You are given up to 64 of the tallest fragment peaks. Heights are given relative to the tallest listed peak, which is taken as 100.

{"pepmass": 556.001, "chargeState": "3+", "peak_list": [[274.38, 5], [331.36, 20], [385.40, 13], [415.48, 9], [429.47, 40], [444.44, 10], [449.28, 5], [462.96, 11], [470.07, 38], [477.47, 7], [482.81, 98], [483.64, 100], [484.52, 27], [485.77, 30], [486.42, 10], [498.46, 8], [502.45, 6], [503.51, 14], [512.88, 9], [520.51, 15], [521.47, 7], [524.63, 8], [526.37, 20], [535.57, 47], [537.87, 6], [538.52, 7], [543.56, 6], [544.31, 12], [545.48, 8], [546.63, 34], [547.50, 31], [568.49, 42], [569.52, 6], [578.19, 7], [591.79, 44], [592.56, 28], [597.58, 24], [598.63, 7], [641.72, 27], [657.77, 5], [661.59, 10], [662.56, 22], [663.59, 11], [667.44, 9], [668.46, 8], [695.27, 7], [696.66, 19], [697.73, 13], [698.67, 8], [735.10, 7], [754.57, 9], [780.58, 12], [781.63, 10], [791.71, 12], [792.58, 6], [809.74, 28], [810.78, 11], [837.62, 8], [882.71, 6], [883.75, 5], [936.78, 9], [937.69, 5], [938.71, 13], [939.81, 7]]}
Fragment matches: b(5)^2 (331.36) | y(3) (385.40) | b(7)^2 (429.47) | b(8)^2 (485.77) | y(9)^2 (503.51) | b(9)^2 (535.57) | b(10)^2 (591.79) | y(5) (597.58) | y(5) iso1 (598.63) | b(11)^2 (641.72) | b(5) (661.59) | y(6) (696.66) | y(7) (809.74) | y(7) iso1 (810.78)
Suggested sequence: YRPPM[Oxidation]PVLVLVIPR
Match confidence: almost certain
Other contenders: none
Theoretical neutral mass: 1664.9800 Da
Neutral mass: 1664.981 Da
Stretches of unproven order: Y1-M5, P6-V7, I12-R14

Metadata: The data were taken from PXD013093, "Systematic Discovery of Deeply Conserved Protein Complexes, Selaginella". Species of origin: Selaginella moellendorffii. Conditions of this sample: run type: fraction series; material: green tissue; extract: native protein extract, size exclusion chromatography; fraction: SEC fraction 23. Cleaved with trypsin. Data acquired on Orbitrap Fusion Lumos. MS2 resolution: low (0.5 m/z tolerance).